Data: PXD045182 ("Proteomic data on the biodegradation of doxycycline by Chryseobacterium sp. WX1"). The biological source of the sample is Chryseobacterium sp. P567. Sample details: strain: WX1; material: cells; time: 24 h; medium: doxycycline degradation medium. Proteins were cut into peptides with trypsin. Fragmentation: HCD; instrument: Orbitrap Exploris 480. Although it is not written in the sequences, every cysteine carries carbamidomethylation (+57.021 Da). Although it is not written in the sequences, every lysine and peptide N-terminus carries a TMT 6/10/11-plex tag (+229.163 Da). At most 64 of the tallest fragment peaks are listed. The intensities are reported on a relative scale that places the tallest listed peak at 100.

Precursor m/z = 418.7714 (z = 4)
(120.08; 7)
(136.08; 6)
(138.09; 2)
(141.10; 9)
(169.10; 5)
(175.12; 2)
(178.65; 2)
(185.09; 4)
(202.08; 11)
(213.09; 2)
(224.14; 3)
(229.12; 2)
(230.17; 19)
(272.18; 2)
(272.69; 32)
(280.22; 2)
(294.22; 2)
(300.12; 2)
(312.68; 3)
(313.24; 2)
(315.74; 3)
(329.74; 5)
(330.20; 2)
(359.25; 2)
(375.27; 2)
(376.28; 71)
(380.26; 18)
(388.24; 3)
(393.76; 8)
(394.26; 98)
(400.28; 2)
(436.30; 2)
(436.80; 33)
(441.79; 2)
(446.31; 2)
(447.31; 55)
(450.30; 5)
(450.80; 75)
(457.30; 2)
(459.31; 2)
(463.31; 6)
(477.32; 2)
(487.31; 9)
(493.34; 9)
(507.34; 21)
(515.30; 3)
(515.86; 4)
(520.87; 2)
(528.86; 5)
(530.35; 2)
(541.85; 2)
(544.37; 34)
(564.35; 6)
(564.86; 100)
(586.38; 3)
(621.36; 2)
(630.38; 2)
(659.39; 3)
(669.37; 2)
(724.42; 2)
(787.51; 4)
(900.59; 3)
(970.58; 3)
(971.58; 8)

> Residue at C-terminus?
K = lysine.

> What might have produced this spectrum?
KAELIDPAK
P(correct): 99%
Next best: nothing close

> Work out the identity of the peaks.
- b_6(2+), 564.86
- b_3(2+), 394.26
- b_4(2+), 450.80
- y_1, 376.28
- y_2, 447.31
- y_3, 544.37
- y_3(2+), 272.69
- b_5(2+), 507.34
- intact tag, 230.17
- int(PA-CO), 141.10
- b_2(2+), 329.74
- int(PA), 169.10
- int(DP-CO), 185.09
- b_3, 787.51
- y_4, 659.39
- b_4, 900.59
- int(ID), 229.12
- b_1(2+), 294.22
- b_4-H2O(2+), 441.79
- int(DP), 213.09
- y_1-NH3, 359.25
- y_4(2+), 330.20

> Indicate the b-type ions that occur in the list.
b1, b2, b3, b4, b5 and b6.